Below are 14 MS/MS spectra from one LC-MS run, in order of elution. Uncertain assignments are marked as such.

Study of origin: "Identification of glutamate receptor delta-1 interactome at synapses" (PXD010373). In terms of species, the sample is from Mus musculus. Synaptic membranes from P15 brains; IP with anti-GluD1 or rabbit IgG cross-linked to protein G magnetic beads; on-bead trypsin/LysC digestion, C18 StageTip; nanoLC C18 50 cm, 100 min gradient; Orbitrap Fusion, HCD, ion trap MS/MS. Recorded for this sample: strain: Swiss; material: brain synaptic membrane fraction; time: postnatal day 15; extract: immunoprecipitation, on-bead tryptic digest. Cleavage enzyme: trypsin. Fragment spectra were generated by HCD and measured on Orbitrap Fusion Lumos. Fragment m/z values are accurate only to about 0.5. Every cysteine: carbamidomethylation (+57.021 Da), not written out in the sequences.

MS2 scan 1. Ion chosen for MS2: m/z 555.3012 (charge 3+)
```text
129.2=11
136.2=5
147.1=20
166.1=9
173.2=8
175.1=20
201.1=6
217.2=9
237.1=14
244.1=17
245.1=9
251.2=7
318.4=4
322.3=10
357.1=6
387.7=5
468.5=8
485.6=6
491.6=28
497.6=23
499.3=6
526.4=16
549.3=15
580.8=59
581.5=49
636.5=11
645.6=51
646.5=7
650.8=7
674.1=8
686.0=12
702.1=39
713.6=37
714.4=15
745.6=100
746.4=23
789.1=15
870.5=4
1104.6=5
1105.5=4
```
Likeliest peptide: SSSLEPQRGSPHLLR, probability 0.99
Source protein: Transmembrane and coiled-coil domains protein 2 (Tmcc2, Q80W04) | Taxon: Mus musculus
Annotation:
a2 147.1
y1 or b2 175.1
y3^2 201.1
b3-H2O 244.1
y5^2 318.4
b4-H2O 357.1
y10^3 387.7
y13^3 or b14^3 497.6
y14^3 526.4
prec-H2O^3 549.3
y10^2 580.8
y11-H2O^2 636.5
y11^2 645.6
y12^2 702.1
y13^2 or b14^2 745.6
y14^2 789.1

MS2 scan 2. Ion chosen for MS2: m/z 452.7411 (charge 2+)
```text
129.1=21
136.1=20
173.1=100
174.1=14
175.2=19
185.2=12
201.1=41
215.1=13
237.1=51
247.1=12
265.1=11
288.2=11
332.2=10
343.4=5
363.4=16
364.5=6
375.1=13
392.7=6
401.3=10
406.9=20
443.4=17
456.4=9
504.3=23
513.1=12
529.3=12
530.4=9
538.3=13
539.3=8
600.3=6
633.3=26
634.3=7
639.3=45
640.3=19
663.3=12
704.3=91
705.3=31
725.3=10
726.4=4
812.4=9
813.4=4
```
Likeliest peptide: SLAESELR, probability 0.85
Source protein: AMP deaminase 2 (Ampd2, Q9DBT5) | Taxon: Mus musculus
Annotation:
a2 173.1
y1 175.2
b2 201.1
y2 288.2
b4 401.3
y4 504.3
b6-NH3 600.3
y5 633.3
y5 isotope 634.3
y6 704.3
y6 isotope 705.3

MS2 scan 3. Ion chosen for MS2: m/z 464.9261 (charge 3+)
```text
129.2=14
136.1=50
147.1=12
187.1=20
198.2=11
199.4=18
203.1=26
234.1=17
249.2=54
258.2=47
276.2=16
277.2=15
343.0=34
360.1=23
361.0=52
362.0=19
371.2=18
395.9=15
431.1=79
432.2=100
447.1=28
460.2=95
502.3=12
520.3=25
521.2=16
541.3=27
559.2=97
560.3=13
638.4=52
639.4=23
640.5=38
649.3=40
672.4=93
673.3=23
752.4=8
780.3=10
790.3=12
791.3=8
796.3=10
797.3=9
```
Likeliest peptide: LYINHNPPPLSK, probability 0.98
Source protein: THO complex subunit 2 (Thoc2, B1AZI6) | Taxon: Mus musculus
Annotation:
y1-H2O 129.2
imm. Y 136.1
y1 147.1
y2 234.1
a2 249.2
y9^2 502.3
y5 541.3
y10^2 559.2
y6 638.4
y6 isotope 639.4
y11^2 640.5
y7 752.4

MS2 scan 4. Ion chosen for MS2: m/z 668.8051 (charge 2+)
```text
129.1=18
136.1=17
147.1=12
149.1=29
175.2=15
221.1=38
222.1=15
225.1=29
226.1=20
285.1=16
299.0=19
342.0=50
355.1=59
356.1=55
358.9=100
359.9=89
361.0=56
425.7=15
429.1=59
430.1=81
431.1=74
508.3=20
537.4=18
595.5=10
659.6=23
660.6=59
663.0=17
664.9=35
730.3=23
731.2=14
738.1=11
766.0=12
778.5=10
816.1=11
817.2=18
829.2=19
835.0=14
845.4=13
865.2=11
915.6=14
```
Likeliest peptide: no peptide assigned

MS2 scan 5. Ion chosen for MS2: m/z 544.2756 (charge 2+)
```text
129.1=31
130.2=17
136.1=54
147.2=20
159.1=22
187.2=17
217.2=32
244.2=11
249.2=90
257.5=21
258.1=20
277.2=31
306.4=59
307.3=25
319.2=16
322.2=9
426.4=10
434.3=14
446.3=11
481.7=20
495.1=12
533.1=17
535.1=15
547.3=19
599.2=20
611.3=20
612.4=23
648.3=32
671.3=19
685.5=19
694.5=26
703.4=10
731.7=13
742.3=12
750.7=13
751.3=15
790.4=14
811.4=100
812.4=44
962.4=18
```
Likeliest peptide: YIYTIDGSR, probability 0.85
Source protein: Neuronal migration protein doublecortin (Dcx, O88809) | Taxon: Mus musculus
Annotation:
y2-H2O 244.2
a2 249.2
b2 277.2
y3 319.2
y4 434.3
y5 547.3
y6 648.3
b6-H2O 751.3
y7 811.4
y7 isotope 812.4

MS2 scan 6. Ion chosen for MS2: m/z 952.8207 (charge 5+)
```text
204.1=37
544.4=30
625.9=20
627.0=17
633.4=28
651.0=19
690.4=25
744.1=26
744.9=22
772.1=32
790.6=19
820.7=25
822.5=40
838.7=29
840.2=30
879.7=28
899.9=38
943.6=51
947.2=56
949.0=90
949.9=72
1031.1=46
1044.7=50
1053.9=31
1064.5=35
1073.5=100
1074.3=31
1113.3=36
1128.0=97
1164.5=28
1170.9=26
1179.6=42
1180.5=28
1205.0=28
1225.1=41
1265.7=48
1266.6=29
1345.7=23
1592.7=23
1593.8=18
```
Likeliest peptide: unassigned

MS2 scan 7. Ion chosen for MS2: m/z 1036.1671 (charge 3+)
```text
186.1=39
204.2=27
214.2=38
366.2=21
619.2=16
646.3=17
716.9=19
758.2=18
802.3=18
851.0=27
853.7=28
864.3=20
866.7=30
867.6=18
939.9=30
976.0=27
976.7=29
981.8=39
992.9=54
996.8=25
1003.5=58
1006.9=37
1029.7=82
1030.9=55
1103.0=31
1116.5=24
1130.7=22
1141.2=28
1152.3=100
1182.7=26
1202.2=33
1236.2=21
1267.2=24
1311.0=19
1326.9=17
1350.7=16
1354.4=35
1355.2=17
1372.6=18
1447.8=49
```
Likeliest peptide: NVGESSMVNGGLTSQTKENGLSAAQQGSAQR, probability 0.90
Source protein: Protein spire homolog 1 (Spire1, Q52KF3) | Taxon: Mus musculus
Annotation:
a2 186.1
b2 214.2
y6 646.3
y19^2 981.8
y10 1003.5
y11 1116.5
y23^2 1152.3
y25^2 1267.2
y26^2 1311.0
y27^2 1354.4

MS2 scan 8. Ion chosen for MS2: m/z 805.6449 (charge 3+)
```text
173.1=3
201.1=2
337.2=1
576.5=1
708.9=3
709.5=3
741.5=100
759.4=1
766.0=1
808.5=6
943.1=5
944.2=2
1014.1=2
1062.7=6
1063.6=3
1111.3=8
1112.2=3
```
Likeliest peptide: no confident match

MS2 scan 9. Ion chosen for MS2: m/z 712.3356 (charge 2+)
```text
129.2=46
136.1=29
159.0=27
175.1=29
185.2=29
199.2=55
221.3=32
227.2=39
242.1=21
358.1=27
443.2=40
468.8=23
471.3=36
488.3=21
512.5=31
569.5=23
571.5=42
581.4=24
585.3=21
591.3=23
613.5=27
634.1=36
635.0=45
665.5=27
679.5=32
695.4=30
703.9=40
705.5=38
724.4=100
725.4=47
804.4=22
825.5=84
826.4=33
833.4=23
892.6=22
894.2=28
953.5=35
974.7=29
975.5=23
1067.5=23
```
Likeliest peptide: (pyro)-QMDLQTPDSHLR, probability 0.95
Source protein: Pleckstrin homology domain-containing family O member 1 (Plekho1, Q9JIY0) | Taxon: Mus musculus
Annotation:
y1 175.1
b3 358.1
a4 443.2
b4 471.3
y4 512.5
y10^2 591.3
y6 724.4
y6 isotope 725.4
y7 825.5
y7 isotope 826.4
y8 953.5

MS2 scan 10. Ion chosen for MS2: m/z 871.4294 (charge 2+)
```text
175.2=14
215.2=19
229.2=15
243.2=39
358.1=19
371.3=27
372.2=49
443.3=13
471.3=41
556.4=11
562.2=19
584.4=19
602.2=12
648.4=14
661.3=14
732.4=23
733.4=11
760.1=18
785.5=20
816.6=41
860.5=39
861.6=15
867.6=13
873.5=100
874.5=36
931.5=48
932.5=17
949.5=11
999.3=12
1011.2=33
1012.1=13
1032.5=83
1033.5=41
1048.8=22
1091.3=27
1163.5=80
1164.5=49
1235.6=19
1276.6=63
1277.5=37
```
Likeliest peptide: no confident match

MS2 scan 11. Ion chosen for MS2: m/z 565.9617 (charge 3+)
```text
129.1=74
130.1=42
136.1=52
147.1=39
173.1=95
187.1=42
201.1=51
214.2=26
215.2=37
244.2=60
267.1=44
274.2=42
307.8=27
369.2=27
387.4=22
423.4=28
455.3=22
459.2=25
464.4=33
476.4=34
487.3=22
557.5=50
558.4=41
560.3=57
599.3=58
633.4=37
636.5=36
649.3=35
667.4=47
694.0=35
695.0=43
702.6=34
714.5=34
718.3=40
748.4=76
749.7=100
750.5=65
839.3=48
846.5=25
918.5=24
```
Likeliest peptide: not identified

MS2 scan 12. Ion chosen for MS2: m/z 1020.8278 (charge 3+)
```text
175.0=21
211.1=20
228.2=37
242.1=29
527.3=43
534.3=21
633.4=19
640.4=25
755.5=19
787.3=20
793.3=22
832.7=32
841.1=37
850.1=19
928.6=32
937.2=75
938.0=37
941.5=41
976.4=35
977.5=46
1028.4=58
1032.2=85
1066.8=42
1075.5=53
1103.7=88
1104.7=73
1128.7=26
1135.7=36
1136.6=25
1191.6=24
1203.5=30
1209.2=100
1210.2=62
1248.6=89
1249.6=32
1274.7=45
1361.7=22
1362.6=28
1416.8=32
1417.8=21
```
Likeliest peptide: VQAENDFGKGPEPDTIIGYSGEDLPSAPR via the M+1 peak, probability 0.90
Annotation:
y1 175.0
b2-NH3 211.1
b2 228.2
y5 527.3
y6 640.4
y7 755.5
b7-NH3 787.3
b15^2 793.3
b16-H2O^2 841.1
b16^2 850.1
y9 941.5
y10 1028.4
y22^2 1128.7
y11 1191.6
y12 1248.6
y12 isotope 1249.6
y13 1361.7
y27^2 1416.8

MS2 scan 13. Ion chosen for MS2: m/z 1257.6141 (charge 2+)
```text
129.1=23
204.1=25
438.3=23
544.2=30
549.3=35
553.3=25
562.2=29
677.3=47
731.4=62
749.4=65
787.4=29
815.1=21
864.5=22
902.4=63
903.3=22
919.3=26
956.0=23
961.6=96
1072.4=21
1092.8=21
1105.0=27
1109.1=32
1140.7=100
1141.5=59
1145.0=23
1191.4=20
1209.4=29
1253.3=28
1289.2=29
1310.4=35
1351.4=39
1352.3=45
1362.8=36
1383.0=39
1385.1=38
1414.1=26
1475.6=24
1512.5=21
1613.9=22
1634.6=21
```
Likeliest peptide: LHQGITVPDPPLDTQPQPDDSFP, probability 0.60
Annotation:
b5 549.3
y5-H2O 562.2
y6 677.3
b7-H2O 731.4
b7 749.4
y7-H2O 787.4
y8 902.4
y8 isotope 903.3
b9 961.6

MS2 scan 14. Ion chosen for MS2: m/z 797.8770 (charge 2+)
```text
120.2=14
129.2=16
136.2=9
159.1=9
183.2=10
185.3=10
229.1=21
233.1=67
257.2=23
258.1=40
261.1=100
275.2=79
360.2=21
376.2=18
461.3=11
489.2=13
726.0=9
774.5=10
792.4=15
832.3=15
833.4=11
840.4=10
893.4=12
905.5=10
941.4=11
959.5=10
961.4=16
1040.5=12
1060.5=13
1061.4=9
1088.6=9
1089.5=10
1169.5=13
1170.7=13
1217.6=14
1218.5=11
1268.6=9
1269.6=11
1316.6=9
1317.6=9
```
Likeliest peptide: no confident match